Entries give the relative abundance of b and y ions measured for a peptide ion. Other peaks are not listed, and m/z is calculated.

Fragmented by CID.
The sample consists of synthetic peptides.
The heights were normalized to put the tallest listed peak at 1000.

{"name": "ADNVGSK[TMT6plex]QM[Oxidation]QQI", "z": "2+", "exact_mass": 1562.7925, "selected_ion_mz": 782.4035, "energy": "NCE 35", "peakList": [[260.1605, 20, "y2"], [301.1143, 30, "b3"], [388.2191, 30, "y3"], [400.1827, 50, "b4"], [457.2041, 20, "b5"], [515.2800, 40, "b8^2"], [535.2545, 80, "y4"], [544.2361, 20, "b6"], [582.8159, 110, "y8^2"], [588.7977, 20, "b9^2"], [632.3500, 180, "y9^2"], [652.8270, 90, "b10^2"], [663.3130, 180, "y5"], [689.3715, 210, "y10^2"], [716.8563, 1000, "b11^2"], [746.8850, 30, "y11^2"], [901.4941, 290, "b7"], [1020.5709, 90, "y6"], [1029.5526, 160, "b8"], [1107.6029, 90, "y7"], [1164.6244, 320, "y8"], [1176.5880, 170, "b9"], [1304.6466, 120, "b10"]]}

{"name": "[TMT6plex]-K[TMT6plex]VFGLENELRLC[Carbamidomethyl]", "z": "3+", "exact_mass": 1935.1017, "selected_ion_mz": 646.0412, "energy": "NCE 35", "peakList": [[292.1326, 30, "y2"], [294.2177, 110, "b1^2"], [343.7519, 110, "b2^2"], [402.7053, 20, "y6^2"], [417.2861, 180, "b3^2"], [445.7968, 180, "b4^2"], [448.2337, 40, "y3"], [502.3389, 200, "b5^2"], [561.3177, 530, "y4"], [566.8602, 260, "b6^2"], [587.4281, 90, "b1"], [623.8817, 220, "b7^2"], [625.8135, 70, "y10^2"], [675.3477, 110, "y11^2"], [686.4965, 30, "b2"], [688.4030, 1000, "b8^2"], [690.3604, 50, "y5"], [744.9449, 120, "b9^2"], [804.4033, 170, "y6"], [822.9955, 70, "b10^2"], [833.5649, 30, "b3"], [879.5375, 40, "b11^2"], [890.5864, 790, "b4"], [933.4459, 90, "y7"], [1003.6705, 20, "b5"], [1046.5299, 30, "y8"], [1103.5514, 110, "y9"], [1132.7130, 20, "b6"], [1250.6198, 70, "y10"], [1349.6882, 30, "y11"]]}

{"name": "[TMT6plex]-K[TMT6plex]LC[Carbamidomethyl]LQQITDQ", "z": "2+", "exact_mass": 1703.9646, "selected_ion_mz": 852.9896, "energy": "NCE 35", "peakList": [[551.3464, 60, "b5^2"], [587.4281, 40, "b1"], [615.3757, 470, "b6^2"], [671.9177, 360, "b7^2"], [700.5121, 70, "b2"], [722.4415, 190, "b8^2"], [779.9550, 1000, "b9^2"], [973.6269, 40, "b4"], [1101.6854, 70, "b5"], [1229.7440, 50, "b6"], [1342.8281, 40, "b7"]]}

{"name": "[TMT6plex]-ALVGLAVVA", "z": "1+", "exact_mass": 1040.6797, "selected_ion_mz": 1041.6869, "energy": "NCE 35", "peakList": [[301.2073, 20, "b1"], [414.2914, 80, "b2"], [513.3598, 130, "b3"], [570.3813, 140, "b4"], [683.4653, 280, "b5"], [754.5024, 650, "b6"], [853.5709, 1000, "b7"], [952.6393, 760, "b8"]]}

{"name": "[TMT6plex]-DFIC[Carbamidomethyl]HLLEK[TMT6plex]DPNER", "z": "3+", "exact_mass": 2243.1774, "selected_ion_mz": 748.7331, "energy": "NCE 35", "peakList": [[345.1971, 10, "b1"], [451.7232, 20, "b5^2"], [492.2656, 10, "b2"], [494.2747, 20, "y6^2"], [515.2573, 520, "y4"], [605.3496, 20, "b3"], [615.3380, 20, "y8^2"], [629.3286, 10, "b8^2"], [630.2842, 10, "y5"], [765.3802, 20, "b4"], [820.4248, 10, "y11^2"], [865.4710, 1000, "b10^2"], [902.4392, 20, "b5"], [950.5010, 30, "y13^2"], [1015.5233, 10, "b6"], [1035.5402, 60, "b13^2"], [1257.6499, 10, "b8"]]}

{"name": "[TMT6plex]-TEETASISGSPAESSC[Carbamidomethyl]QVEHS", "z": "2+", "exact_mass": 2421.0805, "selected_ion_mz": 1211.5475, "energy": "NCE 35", "peakList": [[372.1514, 78, "y3"], [460.2605, 216, "b2"], [471.2198, 59, "y4"], [589.3031, 431, "b3"], [599.2784, 39, "y5"], [690.3508, 373, "b4"], [759.3090, 157, "y6"], [761.3879, 784, "b5"], [787.8412, 39, "y15^2"], [831.3572, 314, "y16^2"], [846.3411, 137, "y7"], [848.4199, 765, "b6"], [917.3996, 98, "y18^2"], [933.3730, 765, "y8"], [961.5040, 686, "b7"], [1046.4423, 59, "y20^2"], [1048.5360, 647, "b8"], [1062.4156, 177, "y9"], [1105.5575, 392, "b9"], [1133.4528, 137, "y10"], [1192.5895, 1000, "b10"], [1230.5055, 569, "y11"], [1317.5376, 157, "y12"], [1360.6793, 235, "b12"], [1374.5591, 294, "y13"], [1461.5911, 529, "y14"], [1489.7219, 412, "b13"], [1574.6752, 118, "y15"], [1576.7540, 294, "b14"], [1661.7072, 118, "y16"], [1663.7860, 255, "b15"], [1732.7443, 98, "y17"], [1951.8752, 39, "b17"]]}

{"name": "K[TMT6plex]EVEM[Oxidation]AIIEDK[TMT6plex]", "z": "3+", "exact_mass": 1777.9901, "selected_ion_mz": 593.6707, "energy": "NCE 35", "peakList": [[367.2183, 65, "y4^2"], [376.2757, 196, "y1"], [423.7603, 65, "y5^2"], [431.7307, 43, "b5^2"], [459.2789, 43, "y6^2"], [467.2493, 152, "b6^2"], [487.3078, 22, "b2"], [491.3027, 283, "y2"], [523.7913, 1000, "b7^2"], [532.7966, 65, "y7^2"], [580.3334, 826, "b8^2"], [586.3762, 87, "b3"], [620.3453, 478, "y3"], [644.8546, 413, "b9^2"], [702.3681, 261, "b10^2"], [711.3734, 22, "y10^2"], [715.4188, 87, "b4"], [733.4293, 391, "y4"], [846.5134, 43, "y5"], [933.4913, 43, "b6"], [1046.5753, 22, "b7"]]}

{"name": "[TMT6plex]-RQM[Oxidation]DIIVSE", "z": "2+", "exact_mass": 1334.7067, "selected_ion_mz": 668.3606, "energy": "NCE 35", "peakList": [[235.0925, 90, "y2"], [334.1609, 40, "y3"], [386.2713, 30, "b1"], [388.6998, 400, "b4^2"], [445.2418, 210, "b5^2"], [447.2449, 30, "y4"], [501.7838, 660, "b6^2"], [514.3299, 20, "b2"], [551.3181, 1000, "b7^2"], [560.3290, 60, "y5"], [594.8340, 300, "b8^2"], [661.3653, 30, "b3"], [776.3922, 120, "b4"], [889.4763, 70, "b5"], [1002.5604, 150, "b6"], [1101.6288, 110, "b7"]]}